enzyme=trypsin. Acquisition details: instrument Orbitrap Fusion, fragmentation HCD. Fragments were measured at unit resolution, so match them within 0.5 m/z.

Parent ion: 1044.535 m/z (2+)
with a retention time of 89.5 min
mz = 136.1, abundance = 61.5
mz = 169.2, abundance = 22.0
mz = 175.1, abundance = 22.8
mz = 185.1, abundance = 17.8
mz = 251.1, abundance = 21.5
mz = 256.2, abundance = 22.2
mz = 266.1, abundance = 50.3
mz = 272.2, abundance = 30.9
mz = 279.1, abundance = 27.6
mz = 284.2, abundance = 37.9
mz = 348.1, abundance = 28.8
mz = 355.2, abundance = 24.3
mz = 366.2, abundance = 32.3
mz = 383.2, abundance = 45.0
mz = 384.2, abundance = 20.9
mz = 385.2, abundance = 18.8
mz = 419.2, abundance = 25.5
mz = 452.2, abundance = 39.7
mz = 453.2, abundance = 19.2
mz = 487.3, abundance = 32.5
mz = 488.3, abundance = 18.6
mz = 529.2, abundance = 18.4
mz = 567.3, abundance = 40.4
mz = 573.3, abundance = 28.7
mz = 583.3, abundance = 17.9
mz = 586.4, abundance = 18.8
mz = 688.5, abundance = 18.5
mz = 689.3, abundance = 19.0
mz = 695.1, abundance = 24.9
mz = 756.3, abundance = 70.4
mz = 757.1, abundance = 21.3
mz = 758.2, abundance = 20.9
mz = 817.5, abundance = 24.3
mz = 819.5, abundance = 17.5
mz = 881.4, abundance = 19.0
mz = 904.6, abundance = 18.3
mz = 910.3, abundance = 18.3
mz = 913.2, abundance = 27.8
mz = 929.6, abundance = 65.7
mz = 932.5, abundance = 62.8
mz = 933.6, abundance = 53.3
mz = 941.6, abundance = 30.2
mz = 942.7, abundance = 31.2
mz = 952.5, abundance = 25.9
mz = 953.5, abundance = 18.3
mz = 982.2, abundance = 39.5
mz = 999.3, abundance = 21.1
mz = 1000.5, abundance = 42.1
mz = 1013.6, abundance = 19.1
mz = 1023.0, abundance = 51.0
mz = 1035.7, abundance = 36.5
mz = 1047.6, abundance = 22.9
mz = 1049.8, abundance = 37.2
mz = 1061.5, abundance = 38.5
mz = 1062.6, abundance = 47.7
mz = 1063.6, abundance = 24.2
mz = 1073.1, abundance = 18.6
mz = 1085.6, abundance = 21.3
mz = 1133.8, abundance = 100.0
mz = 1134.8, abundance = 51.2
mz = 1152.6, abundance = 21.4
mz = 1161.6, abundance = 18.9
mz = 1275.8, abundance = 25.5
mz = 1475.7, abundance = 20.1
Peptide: VMPSVVSINVEGSTTVN(deam)TPR
Probability: 0.55
Lower-ranked matches: VMPSVVSIN(deam)VEGSTTVNTPR - 0.15
Localization is not certain.
Matched peaks (best match):
mz = 136.1, abundance = 61.5, id = none
mz = 169.2, abundance = 22.0, id = none
mz = 175.1, abundance = 22.8, id = y1
mz = 185.1, abundance = 17.8, id = none
mz = 251.1, abundance = 21.5, id = none
mz = 256.2, abundance = 22.2, id = none
mz = 266.1, abundance = 50.3, id = none
mz = 272.2, abundance = 30.9, id = y2
mz = 279.1, abundance = 27.6, id = none
mz = 284.2, abundance = 37.9, id = none
mz = 348.1, abundance = 28.8, id = none
mz = 355.2, abundance = 24.3, id = y3-H2O
mz = 366.2, abundance = 32.3, id = none
mz = 383.2, abundance = 45.0, id = none
mz = 384.2, abundance = 20.9, id = none
mz = 385.2, abundance = 18.8, id = none
mz = 419.2, abundance = 25.5, id = none
mz = 452.2, abundance = 39.7, id = none
mz = 453.2, abundance = 19.2, id = none
mz = 487.3, abundance = 32.5, id = none
mz = 488.3, abundance = 18.6, id = none
mz = 529.2, abundance = 18.4, id = none
mz = 567.3, abundance = 40.4, id = none
mz = 573.3, abundance = 28.7, id = none
mz = 583.3, abundance = 17.9, id = none
mz = 586.4, abundance = 18.8, id = none
mz = 688.5, abundance = 18.5, id = y6
mz = 689.3, abundance = 19.0, id = none
mz = 695.1, abundance = 24.9, id = y13++
mz = 756.3, abundance = 70.4, id = none
mz = 757.1, abundance = 21.3, id = none
mz = 758.2, abundance = 20.9, id = none
mz = 817.5, abundance = 24.3, id = none
mz = 819.5, abundance = 17.5, id = none
mz = 881.4, abundance = 19.0, id = y17++
mz = 904.6, abundance = 18.3, id = none
mz = 910.3, abundance = 18.3, id = none
mz = 913.2, abundance = 27.8, id = none
mz = 929.6, abundance = 65.7, id = y18++
mz = 932.5, abundance = 62.8, id = none
mz = 933.6, abundance = 53.3, id = none
mz = 941.6, abundance = 30.2, id = none
mz = 942.7, abundance = 31.2, id = none
mz = 952.5, abundance = 25.9, id = none
mz = 953.5, abundance = 18.3, id = none
mz = 982.2, abundance = 39.5, id = none
mz = 999.3, abundance = 21.1, id = none
mz = 1000.5, abundance = 42.1, id = none
mz = 1013.6, abundance = 19.1, id = none
mz = 1023.0, abundance = 51.0, id = none
mz = 1035.7, abundance = 36.5, id = precursor-H2O++
mz = 1047.6, abundance = 22.9, id = none
mz = 1049.8, abundance = 37.2, id = none
mz = 1061.5, abundance = 38.5, id = none
mz = 1062.6, abundance = 47.7, id = y10
mz = 1063.6, abundance = 24.2, id = y10 13C
mz = 1073.1, abundance = 18.6, id = none
mz = 1085.6, abundance = 21.3, id = none
mz = 1133.8, abundance = 100.0, id = none
mz = 1134.8, abundance = 51.2, id = none
mz = 1152.6, abundance = 21.4, id = none
mz = 1161.6, abundance = 18.9, id = y11
mz = 1275.8, abundance = 25.5, id = y12
mz = 1475.7, abundance = 20.1, id = y14